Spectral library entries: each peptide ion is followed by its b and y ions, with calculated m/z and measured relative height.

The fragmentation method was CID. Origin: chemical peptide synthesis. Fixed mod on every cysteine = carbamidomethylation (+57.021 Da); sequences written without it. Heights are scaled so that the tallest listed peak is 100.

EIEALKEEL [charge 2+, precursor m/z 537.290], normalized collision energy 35
243.134 : 18 b2, 259.645 : 3 y4^2, 261.145 : 8 y2,
342.700 : 2 b6^2, 372.177 : 5 b3, 390.187 : 10 y3,
407.221 : 13 b7^2, 416.227 : 7 y7^2, 443.214 : 12 b4,
471.743 : 100 b8^2, 472.769 : 25 y8^2, 518.282 : 77 y4,
556.298 : 5 b5, 631.366 : 18 y5, 684.393 : 3 b6,
702.403 : 12 y6, 813.435 : 10 b7, 831.446 : 13 y7,
942.478 : 17 b8

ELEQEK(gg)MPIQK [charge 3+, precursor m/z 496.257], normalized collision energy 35
147.113 : 3 y1, 243.134 : 20 b2, 275.171 : 2 y2,
308.678 : 4 y5^2, 372.177 : 2 b3, 388.255 : 2 y3,
429.747 : 17 y6^2, 436.211 : 2 b6^2, 485.308 : 100 y4,
550.258 : 8 b8^2, 558.297 : 6 y8^2, 616.349 : 23 y5,
622.819 : 8 y9^2, 629.278 : 3 b5, 670.829 : 1 b10^2

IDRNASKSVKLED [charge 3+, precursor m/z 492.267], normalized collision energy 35
229.118 : 5 b2, 250.135 : 1 b4^2, 252.637 : 2 y4^2,
263.087 : 6 y2, 285.653 : 3 b5^2, 329.169 : 7 b6^2,
345.687 : 7 y6^2, 376.171 : 14 y3, 385.219 : 6 b3,
393.217 : 39 b7^2, 409.735 : 21 y7^2, 436.733 : 40 b8^2,
453.251 : 17 y8^2, 486.267 : 75 b9^2, 499.262 : 6 b4,
504.266 : 20 y4, 545.791 : 9 y10^2, 550.315 : 44 b10^2,
570.299 : 25 b5, 603.335 : 31 y5, 606.857 : 61 b11^2,
623.841 : 16 y11^2, 657.331 : 85 b6, 671.378 : 66 b12^2,
681.355 : 26 y12^2, 690.367 : 100 y6, 785.426 : 17 b7,
818.462 : 9 y7, 971.527 : 2 b9, 976.531 : 1 y9

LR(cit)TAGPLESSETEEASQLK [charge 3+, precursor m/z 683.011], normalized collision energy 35
260.197 : 14 y2, 271.176 : 6 b2, 273.666 : 3 y5^2,
299.171 : 3 b6^2, 338.187 : 2 y6^2, 355.713 : 5 b7^2,
372.224 : 8 b3, 388.255 : 17 y3, 402.709 : 3 y7^2,
420.235 : 10 b8^2, 443.261 : 7 b4, 453.232 : 5 y8^2,
463.751 : 9 b9^2, 475.287 : 56 y4, 500.283 : 7 b5,
507.267 : 4 b10^2, 517.754 : 3 y9^2, 546.325 : 22 y5,
561.270 : 8 y10^2, 571.788 : 6 b11^2, 597.336 : 10 b6,
604.786 : 15 y11^2, 622.312 : 16 b12^2, 669.307 : 45 y12^2,
675.367 : 21 y6, 710.420 : 7 b7, 725.849 : 4 y13^2,
751.354 : 39 b14^2, 774.375 : 7 y14^2, 786.873 : 34 b15^2,
802.886 : 9 y15^2, 804.410 : 18 y7, 830.389 : 25 b16^2,
838.405 : 9 y16^2, 839.462 : 19 b8, 888.929 : 9 y17^2,
894.418 : 53 b17^2, 905.457 : 23 y8, 926.494 : 6 b9,
950.960 : 100 b18^2, 967.471 : 3 y18^2, 1013.526 : 4 b10,
1034.500 : 7 y9, 1121.532 : 6 y10, 1142.569 : 7 b11,
1208.564 : 1 y11, 1372.659 : 1 b13, 1501.702 : 1 b14

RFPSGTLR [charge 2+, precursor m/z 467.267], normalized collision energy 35
175.119 : 100 y1, 244.634 : 14 b4^2, 288.203 : 21 y2,
304.177 : 21 b2, 380.211 : 14 b7^2, 389.251 : 14 y3,
401.230 : 14 b3, 446.272 : 43 y4, 488.262 : 7 b4,
533.304 : 14 y5, 545.283 : 7 b5, 630.357 : 43 y6,
646.331 : 79 b6, 759.415 : 71 b7, 777.425 : 79 y7

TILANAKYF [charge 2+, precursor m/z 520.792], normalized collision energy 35
166.086 : 14 y1, 215.139 : 33 b2, 328.223 : 16 b3,
329.150 : 17 y2, 356.721 : 1 b7^2, 399.260 : 10 b4,
413.727 : 22 y7^2, 438.253 : 10 b8^2, 457.245 : 7 y3,
470.269 : 2 y8^2, 513.303 : 2 b5, 528.282 : 6 y4,
584.340 : 4 b6, 642.325 : 23 y5, 712.435 : 11 b7,
713.362 : 35 y6, 826.446 : 100 y7, 875.499 : 27 b8

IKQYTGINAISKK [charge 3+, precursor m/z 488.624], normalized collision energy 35
242.186 : 11 b2, 273.684 : 3 y5^2, 275.208 : 1 y2,
317.682 : 1 b5^2, 330.706 : 18 y6^2, 346.192 : 3 b6^2,
362.240 : 16 y3, 370.245 : 8 b3, 387.248 : 5 y7^2,
402.734 : 4 b7^2, 415.758 : 14 y8^2, 459.756 : 14 b8^2,
466.282 : 27 y9^2, 475.324 : 30 y4, 495.274 : 1 b9^2,
533.308 : 4 b4, 546.361 : 23 y5, 547.814 : 33 y10^2,
551.816 : 4 b10^2, 595.332 : 4 b11^2, 611.843 : 100 y11^2,
634.356 : 4 b5, 659.380 : 18 b12^2, 660.404 : 37 y6,
675.891 : 38 y12^2, 691.377 : 14 b6, 773.488 : 1 y7,
804.461 : 11 b7, 830.509 : 7 y8, 918.504 : 1 b8,
931.557 : 4 y9, 989.541 : 3 b9

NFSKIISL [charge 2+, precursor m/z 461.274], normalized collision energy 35
219.134 : 7 y2, 262.119 : 7 b2, 332.218 : 1 y3,
352.211 : 2 b6^2, 395.727 : 32 b7^2, 404.252 : 100 y7^2,
445.302 : 4 y4, 573.397 : 2 y5, 590.330 : 1 b5,
660.429 : 20 y6, 703.414 : 8 b6, 790.446 : 7 b7,
807.497 : 2 y7